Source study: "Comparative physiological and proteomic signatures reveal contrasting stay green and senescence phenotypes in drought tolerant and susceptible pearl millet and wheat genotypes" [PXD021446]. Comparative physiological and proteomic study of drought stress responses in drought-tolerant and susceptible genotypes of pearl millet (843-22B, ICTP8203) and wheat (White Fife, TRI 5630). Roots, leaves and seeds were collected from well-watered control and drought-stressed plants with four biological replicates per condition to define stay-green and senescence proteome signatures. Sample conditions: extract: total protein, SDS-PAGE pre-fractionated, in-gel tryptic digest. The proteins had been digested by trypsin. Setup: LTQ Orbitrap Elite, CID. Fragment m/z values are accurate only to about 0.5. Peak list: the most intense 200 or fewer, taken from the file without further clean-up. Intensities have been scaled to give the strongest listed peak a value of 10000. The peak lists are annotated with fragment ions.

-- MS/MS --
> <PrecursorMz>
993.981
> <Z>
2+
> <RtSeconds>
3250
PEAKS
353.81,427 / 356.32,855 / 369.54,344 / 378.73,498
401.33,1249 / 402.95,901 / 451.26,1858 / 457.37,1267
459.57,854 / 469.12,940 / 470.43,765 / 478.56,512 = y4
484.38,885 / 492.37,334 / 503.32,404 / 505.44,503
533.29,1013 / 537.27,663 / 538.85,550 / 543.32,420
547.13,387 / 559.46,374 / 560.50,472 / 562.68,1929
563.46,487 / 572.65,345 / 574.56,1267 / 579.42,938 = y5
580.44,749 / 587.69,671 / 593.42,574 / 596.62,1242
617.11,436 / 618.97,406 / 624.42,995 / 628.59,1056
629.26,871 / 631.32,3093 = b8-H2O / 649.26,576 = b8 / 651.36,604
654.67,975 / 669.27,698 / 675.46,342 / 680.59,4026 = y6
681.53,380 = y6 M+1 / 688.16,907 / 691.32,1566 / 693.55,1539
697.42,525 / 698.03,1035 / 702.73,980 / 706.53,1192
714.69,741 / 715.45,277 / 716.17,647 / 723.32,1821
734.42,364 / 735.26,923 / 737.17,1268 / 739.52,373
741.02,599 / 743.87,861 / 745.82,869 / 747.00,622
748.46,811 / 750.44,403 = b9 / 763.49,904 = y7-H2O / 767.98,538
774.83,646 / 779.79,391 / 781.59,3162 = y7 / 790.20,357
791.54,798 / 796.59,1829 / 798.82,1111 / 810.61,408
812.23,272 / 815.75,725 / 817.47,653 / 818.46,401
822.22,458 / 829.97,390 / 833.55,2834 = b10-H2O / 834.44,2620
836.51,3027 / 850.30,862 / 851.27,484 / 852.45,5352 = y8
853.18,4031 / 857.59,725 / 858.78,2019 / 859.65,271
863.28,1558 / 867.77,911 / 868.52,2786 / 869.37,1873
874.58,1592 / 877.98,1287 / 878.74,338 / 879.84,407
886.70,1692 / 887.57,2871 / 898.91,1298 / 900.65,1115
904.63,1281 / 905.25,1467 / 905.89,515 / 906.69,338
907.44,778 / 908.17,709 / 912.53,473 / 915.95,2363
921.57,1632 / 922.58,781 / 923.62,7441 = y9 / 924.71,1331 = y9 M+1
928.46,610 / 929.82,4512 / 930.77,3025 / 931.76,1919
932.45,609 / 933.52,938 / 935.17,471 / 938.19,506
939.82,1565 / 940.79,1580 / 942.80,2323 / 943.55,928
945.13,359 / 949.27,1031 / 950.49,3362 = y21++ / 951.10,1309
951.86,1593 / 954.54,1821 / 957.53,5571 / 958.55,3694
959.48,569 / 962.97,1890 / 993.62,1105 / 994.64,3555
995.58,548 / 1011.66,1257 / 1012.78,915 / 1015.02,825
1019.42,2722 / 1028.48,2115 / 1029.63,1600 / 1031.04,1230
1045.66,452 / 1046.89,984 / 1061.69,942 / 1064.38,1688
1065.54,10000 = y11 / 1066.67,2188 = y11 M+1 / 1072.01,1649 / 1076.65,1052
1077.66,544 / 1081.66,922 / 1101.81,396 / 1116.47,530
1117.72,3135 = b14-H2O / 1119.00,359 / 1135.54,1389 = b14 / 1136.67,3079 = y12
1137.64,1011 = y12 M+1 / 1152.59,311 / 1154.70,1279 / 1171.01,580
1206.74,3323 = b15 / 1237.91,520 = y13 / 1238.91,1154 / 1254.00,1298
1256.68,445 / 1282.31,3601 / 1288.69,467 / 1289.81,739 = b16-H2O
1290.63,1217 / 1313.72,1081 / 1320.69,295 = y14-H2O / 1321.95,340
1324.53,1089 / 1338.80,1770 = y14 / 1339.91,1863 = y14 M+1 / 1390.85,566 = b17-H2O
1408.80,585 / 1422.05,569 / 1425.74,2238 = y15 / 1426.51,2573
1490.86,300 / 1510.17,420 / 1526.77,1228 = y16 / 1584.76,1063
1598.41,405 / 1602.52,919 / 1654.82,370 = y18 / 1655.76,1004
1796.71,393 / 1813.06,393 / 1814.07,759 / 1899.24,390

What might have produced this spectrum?
SSSAGATSTTAAAAATTTTTTR
Match probability: 99%